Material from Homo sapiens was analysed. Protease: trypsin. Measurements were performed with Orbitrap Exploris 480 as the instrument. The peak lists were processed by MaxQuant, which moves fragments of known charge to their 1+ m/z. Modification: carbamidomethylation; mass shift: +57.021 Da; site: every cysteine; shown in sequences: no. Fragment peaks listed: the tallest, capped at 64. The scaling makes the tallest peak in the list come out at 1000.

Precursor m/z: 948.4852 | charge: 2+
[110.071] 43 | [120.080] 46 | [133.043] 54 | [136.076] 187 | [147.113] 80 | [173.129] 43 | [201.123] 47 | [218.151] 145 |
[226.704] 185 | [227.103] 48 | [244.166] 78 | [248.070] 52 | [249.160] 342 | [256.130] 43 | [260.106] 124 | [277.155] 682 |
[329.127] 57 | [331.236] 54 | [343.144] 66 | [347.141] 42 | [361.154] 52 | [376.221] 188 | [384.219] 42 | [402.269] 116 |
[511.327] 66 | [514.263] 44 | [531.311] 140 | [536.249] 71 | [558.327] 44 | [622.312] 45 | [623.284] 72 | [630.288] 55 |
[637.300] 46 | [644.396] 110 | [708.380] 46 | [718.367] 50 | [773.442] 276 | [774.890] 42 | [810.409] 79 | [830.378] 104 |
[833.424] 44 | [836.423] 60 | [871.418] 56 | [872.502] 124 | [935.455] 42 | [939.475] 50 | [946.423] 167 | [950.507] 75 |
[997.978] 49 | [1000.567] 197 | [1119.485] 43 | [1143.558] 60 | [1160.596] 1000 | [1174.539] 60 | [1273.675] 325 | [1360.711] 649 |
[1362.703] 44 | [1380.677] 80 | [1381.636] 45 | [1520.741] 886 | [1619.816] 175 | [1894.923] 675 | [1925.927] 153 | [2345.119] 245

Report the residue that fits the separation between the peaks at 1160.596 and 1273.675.
The difference is 113.079, which corresponds to leucine or isoleucine (L/I), residue mass 113.084.

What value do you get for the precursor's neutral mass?
1894.956 Da, i.e. (m/z − 1.00728) × 2.

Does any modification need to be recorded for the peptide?
None to report.

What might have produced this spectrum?
LYVCSICQVEIEALAK
Confidence: secure
Alternatives: none close

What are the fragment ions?
147.11 → y1
218.15 → y2
331.24 → y3
402.27 → y4
531.31 → y5
644.40 → y6
773.44 → y7
872.50 → y8
1000.57 → y9
1160.60 → y10
1273.68 → y11
1360.71 → y12
1520.74 → y13
1619.82 → y14
810.41 → y14^2
277.16 → b2
376.22 → b3
536.25 → b4
623.28 → b5
201.12 → y2-17
1143.56 → y10-17
718.37 → b6-18
249.16 → a2
939.48 → p-18^2
248.07 → internal-CS
260.11 → internal-VC
343.14 → internal-CSI-18
361.15 → internal-CSI
133.04 → imm C(cam)
136.08 → imm Y

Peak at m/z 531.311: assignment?
m/z 531.311 is identified as y5, representing the last 5 residues (EALAK), charge 1+.

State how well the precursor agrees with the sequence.
From the calculated m/z, 948.4839, an error of +1.4 ppm follows.

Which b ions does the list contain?
b2, b3, b4 and b5.

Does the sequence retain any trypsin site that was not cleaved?
None were missed.